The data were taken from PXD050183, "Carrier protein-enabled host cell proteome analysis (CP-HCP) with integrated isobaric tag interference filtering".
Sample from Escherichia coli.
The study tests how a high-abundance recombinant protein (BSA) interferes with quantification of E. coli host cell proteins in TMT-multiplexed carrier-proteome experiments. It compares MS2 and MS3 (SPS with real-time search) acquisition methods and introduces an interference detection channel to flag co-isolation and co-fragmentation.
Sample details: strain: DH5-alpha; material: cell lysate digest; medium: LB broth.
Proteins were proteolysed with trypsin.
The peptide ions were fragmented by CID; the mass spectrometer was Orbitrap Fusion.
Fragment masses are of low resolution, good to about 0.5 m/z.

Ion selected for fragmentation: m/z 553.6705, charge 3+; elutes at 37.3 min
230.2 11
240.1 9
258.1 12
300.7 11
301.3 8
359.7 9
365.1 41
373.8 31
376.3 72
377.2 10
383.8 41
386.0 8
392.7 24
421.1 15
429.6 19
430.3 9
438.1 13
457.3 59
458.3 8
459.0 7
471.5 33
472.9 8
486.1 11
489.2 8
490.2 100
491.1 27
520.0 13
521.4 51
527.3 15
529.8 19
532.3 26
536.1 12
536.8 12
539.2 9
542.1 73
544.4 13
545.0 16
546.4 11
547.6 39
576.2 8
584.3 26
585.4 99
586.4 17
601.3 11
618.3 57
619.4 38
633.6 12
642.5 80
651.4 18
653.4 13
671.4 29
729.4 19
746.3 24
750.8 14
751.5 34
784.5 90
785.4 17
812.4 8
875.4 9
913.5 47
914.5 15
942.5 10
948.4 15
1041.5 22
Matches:
  [TMT6plex]-GILASIEQQNK[TMT6plex]: confident
Modifications: a TMT 6/10/11-plex tag on the N-terminus and a TMT 6/10/11-plex tag on K11 | Error: +7.7 ppm | Protein: tRNA (cytidine/uridine-2'-O-)-methyltransferase TrmJ (trmJ, Q8XA83) | Species: Escherichia coli | Measured neutral mass: 1657.990 Da
Ion assignments: 376.3 [y1 +K[TMT6plex]], 490.2 [y2 +N], 618.3 [y3 +Q], 746.3 [y4 +Q], 373.8 [y4++], 875.4 [y5 +E], 438.1 [y5++], 584.3 [b4], 671.4 [b5 +S], 784.5 [b6 +I], 392.7 [b6++], 913.5 [b7 +E], 457.3 [b7++], 1041.5 [b8 +Q], 521.4 [b8++], 585.4 [b9++ +Q], 642.5 [b10++ +N], 601.3 [y3-NH3], 729.4 [y4-NH3], 653.4 [b5-H2O], 383.8 [b6-H2O++], 576.2 [b9-H2O++], 547.6 [p-H2O+++], 377.2 [y1 13C], 491.1 [y2 13C], 785.4 [b6 13C], 914.5 [b7 13C]